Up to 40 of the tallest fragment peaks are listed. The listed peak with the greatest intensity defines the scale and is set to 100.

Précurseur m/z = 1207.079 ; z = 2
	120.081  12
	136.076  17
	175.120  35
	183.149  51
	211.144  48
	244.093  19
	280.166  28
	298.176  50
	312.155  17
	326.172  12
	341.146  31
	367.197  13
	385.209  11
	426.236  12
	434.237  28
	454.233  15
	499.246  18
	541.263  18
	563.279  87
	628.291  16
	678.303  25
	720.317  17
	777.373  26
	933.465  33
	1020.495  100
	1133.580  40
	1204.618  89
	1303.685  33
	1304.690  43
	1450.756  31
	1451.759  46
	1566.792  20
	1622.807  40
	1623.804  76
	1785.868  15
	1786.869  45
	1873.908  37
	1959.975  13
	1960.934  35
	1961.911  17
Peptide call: GADPLSSYGDFVAISGVVDESTAR
Match confidence: 0.99
Molecular formula: C104H161N27O39
Explained intensity: 84%
Protein: 5-aminoimidazole-4-carboxamide ribonucleotide transformylase (PTSG_04502, F2U8R4)
Location: 318-341
Observed mass: 2412.143 Da
Order not fixed by the main ion series: G1-D3, G9-D10, G16-V17, S21-A23
Labelled peaks: 120.081 = F immonium; 136.076 = Y immonium; 175.120 = y1; 183.149 = int. PL-CO; 211.144 = int. PL; 244.093 = b3; 280.166 = int. PLS-H2O; 298.176 = int. PLS; 326.172 = int. DPL; 341.146 = b4; 385.209 = int. PLSS; 426.236 = a5; 434.237 = y4; 454.233 = b5; 541.263 = b6; 563.279 = y5; 628.291 = b7; 678.303 = y6; 777.373 = y7; 933.465 = y9; 1020.495 = y10; 1133.580 = y11; 1204.618 = y12; 1303.685 = y13; 1304.690 = y13 iso1; 1450.756 = y14; 1451.759 = y14 iso1; 1622.807 = y16; 1623.804 = y16 iso1; 1785.868 = y17; 1961.911 = b20-H2O

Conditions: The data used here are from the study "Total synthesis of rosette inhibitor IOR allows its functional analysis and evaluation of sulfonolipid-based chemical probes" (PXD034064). Digested with trypsin.